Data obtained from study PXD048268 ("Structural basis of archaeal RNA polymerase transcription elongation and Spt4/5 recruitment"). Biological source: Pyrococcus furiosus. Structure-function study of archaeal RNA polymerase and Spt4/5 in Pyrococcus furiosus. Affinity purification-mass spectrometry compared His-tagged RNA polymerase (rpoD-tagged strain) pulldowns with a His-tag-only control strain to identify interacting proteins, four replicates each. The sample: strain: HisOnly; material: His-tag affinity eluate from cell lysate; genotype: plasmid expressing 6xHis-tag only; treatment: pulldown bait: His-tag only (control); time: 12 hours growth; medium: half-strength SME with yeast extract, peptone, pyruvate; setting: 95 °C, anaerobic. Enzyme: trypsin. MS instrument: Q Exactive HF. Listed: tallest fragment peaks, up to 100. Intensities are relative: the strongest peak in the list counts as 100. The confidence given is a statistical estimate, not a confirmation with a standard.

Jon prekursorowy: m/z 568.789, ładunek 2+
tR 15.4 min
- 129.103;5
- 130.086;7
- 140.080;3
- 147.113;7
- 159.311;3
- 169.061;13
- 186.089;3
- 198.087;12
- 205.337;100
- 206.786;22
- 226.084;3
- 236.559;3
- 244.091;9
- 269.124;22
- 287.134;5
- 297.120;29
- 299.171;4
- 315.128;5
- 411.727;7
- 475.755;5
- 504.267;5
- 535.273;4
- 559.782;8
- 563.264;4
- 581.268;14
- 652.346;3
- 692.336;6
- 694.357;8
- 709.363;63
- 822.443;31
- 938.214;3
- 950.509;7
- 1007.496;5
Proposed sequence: EGGALGYRGEK 0.99
Modifications: none
Chemical formula: C48H77N15O17
Intensity explained: 53%
Bonds covered: 7 of 10
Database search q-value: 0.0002
Neutral mass: 1135.563 Da
Residues the ladder does not order: Y7-E10
Identified fragments: 129.103: y1-18, 130.086: y1-17, 147.113: y1, 169.061: b2-18, 186.089: GGA internal, 226.084: b3-18, 244.091: b3, 287.134: a4, 297.120: b4-18, 299.171: GGAL internal, 315.128: b4, 411.727: y7^2+, 475.755: y9^2+, 504.267: y10^2+, 559.782: prec-18^2+, 652.346: y5, 692.336: y6-17, 709.363: y6, 822.443: y7, 950.509: y9